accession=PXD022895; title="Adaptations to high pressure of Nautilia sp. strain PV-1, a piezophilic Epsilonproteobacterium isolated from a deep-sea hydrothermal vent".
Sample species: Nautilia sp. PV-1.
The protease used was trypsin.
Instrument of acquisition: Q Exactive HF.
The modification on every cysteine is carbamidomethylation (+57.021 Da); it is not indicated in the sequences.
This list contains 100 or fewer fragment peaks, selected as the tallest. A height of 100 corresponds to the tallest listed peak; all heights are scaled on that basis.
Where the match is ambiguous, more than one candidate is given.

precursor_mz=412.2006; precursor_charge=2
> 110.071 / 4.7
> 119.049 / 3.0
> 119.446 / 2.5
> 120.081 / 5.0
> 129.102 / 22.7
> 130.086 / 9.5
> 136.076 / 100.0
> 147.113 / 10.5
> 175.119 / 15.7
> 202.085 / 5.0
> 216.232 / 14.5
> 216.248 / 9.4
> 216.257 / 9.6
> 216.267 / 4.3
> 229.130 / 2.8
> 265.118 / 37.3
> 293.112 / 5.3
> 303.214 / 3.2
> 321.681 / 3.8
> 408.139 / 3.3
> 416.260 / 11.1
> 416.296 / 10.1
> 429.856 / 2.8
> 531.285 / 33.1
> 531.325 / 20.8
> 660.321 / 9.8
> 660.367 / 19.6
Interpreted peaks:
136.076,immonium Y
265.118,a2
531.285,y5
175.119,y1
416.260,y4
660.321,y6
293.112,b2
408.139,b3
229.130,y2-NH3
Sequences that fit:
* YEDAVAR - good, 95%
Molecular formula: C35H54N10O13; Calculated monoisotopic mass: 822.3872 Da; Intensity explained: 58%; Cleavages seen: 4 of 6